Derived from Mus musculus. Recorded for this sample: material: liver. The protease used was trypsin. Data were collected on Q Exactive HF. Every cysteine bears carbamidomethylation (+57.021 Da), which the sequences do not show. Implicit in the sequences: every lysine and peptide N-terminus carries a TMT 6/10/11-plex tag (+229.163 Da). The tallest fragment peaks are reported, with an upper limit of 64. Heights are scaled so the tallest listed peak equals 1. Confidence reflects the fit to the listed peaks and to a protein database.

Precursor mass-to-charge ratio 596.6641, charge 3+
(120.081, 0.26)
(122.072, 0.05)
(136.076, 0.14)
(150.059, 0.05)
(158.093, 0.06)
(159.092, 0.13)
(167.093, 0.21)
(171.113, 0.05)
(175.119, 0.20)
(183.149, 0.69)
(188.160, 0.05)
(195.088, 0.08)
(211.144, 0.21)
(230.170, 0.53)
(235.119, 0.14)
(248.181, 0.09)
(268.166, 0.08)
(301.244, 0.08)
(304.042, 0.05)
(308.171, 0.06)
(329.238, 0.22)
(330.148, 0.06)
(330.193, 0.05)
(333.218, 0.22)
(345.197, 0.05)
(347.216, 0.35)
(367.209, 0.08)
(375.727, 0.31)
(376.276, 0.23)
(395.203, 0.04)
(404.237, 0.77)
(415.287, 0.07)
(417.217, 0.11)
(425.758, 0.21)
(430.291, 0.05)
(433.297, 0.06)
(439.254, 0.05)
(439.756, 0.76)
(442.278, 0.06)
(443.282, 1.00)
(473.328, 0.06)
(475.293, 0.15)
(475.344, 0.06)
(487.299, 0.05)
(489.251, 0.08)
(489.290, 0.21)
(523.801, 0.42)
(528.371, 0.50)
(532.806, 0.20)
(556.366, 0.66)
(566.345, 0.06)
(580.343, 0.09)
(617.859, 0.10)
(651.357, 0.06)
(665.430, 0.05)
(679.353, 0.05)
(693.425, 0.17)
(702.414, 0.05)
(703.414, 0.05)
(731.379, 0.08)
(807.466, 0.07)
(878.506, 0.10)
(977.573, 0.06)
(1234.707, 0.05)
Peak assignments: y1 +M = 150.06, y4 +PIG = 417.22, b1 +V = 329.24, b2 +N = 443.28, b3 +I = 556.37, b4 +H = 693.43, b4²⁺ = 347.22, b5²⁺ +G = 375.73, b6 +G = 807.47, b6²⁺ = 404.24, b7 +A = 878.51, b7²⁺ = 439.76, b8 +V = 977.57, b8²⁺ = 489.29, b9²⁺ +S = 532.81, b11 +LG = 1234.71, b11²⁺ = 617.86, b5-NH3²⁺ = 367.21, b9-H2O²⁺ = 523.80, b10-H2O²⁺ = 580.34, a1 = 301.24, a2 = 415.29, a3 = 528.37, a4 = 665.43, internal HG-CO = 167.09, internal AV = 171.11, internal PI-CO = 183.15, internal HG = 195.09, internal PI = 211.14, internal HP = 235.12, internal PIG = 268.17, internal IHG = 308.17, internal SLGH = 395.20, intact tag = 230.17
Proposed peptide: VNIHGGAVSLGHPIGM - very high, 99%
Modifications: only the fixed ones | Error: -0.6 ppm | Bonds covered: 12 of 15 | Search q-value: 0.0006 | Source protein: Acetyl-CoA acetyltransferase, mitochondrial (Acat1, Q8QZT1) | Residues: 371-386